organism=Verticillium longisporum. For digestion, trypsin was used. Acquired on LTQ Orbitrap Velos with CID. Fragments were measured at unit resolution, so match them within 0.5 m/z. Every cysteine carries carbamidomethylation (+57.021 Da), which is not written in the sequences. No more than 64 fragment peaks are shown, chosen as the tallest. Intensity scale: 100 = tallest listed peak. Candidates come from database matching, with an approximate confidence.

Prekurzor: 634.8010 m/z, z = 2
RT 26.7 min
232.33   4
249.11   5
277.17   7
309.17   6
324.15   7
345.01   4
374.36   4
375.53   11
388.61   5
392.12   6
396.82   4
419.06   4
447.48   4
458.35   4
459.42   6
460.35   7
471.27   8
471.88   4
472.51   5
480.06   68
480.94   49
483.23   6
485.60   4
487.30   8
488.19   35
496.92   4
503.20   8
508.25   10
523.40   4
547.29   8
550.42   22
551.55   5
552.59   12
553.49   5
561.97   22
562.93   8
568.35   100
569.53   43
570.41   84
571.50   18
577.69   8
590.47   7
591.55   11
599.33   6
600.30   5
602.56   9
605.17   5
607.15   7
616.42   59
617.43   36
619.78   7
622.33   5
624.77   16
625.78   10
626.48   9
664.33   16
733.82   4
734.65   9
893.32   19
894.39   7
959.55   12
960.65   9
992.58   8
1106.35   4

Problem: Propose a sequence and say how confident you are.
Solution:
- FEVTQGVEM(ox)GR - 99%

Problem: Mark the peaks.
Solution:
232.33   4 y2+
249.11   5 a2+
277.17   7 b2+
309.17   6 none
324.15   7 none
345.01   4 none
374.36   4 none
375.53   11 none
388.61   5 none
392.12   6 none
396.82   4 y7++
419.06   4 none
447.48   4 y8++
458.35   4 none
459.42   6 b4-H2O+
460.35   7 none
471.27   8 none
471.88   4 none
472.51   5 none
480.06   68 none
480.94   49 none
483.23   6 none
485.60   4 none
487.30   8 none
488.19   35 none
496.92   4 y9++
503.20   8 none
508.25   10 y4+
523.40   4 none
547.29   8 none
550.42   22 none
551.55   5 none
552.59   12 none
553.49   5 none
561.97   22 none
562.93   8 none
568.35   100 none
569.53   43 none
570.41   84 none
571.50   18 none
577.69   8 none
590.47   7 none
591.55   11 none
599.33   6 none
600.30   5 none
602.56   9 none
605.17   5 b5+
607.15   7 none
616.42   59 none
617.43   36 none
619.78   7 none
622.33   5 none
624.77   16 none
625.78   10 none
626.48   9 none
664.33   16 y6+
733.82   4 none
734.65   9 none
893.32   19 y8+
894.39   7 y8+ iso1
959.55   12 none
960.65   9 none
992.58   8 y9+
1106.35   4 none

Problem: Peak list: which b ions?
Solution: b2 and b5.

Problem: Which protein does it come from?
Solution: ML-like domain-containing protein (BN1723_009383, A0A0G4KNZ3), residues 2885 to 2895 (shared; other genes: 4).

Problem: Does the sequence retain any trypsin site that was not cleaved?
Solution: It has none.

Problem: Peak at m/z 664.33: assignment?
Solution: The signal at m/z 664.33 corresponds to y6+, namely the last 6 residues (GVEMGR), charge 1+.